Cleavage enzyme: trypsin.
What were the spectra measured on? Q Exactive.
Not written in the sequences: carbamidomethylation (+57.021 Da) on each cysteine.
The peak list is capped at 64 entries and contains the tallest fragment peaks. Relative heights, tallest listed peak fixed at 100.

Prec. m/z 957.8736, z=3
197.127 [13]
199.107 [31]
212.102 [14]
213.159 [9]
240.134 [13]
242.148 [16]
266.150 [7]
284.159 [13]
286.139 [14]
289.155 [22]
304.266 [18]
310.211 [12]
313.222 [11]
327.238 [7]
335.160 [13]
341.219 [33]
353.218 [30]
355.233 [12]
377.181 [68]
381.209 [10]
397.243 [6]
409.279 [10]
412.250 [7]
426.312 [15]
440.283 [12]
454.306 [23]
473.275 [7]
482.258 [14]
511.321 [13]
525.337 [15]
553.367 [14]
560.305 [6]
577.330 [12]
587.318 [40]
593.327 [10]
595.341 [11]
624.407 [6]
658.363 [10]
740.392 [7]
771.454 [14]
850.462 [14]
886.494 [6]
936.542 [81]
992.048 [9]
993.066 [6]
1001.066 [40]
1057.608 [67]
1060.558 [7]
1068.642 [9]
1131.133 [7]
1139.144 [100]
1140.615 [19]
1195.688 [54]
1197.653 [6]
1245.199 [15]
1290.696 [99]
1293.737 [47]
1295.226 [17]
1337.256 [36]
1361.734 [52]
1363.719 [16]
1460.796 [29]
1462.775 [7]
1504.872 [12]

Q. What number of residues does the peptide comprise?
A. Length: 25 residues.

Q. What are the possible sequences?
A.
1) TPSPVLYIEPNRPPLEALLLQLQNR [99%]

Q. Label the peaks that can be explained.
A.
- 1139.144: y19++
- 936.542: y16++
- 1057.608: y18++
- 1195.688: y20++
- 1293.737: y22++
- 1001.066: y17++
- 1337.256: y23++
- 199.107: b2
- 242.148: internal LQ
- 1245.199: y21++
- 771.454: y6
- 212.102: internal PN
- 286.139: b3
- 482.258: b5
- 197.127: internal PV
- 284.159: internal SPV
- 1504.872: y13
- 355.233: internal LLQ
- 310.211: internal PVL
- 577.330: b6-H2O
- 595.341: b6
- 658.363: y5
- 1068.642: y9
- 992.048: y17-H2O++
- 740.392: b7-H2O
- 266.150: internal SPV-H2O
- 473.275: internal PVLY
- 397.243: internal SPVL
Probably mixed in: VLAGLVAPETLGSLLMTTK [z=2] - b2 213.159, b4 341.219, b6 553.367, b7 624.407, y8 850.462, y12 1290.696, y13 1361.734, y14 1460.796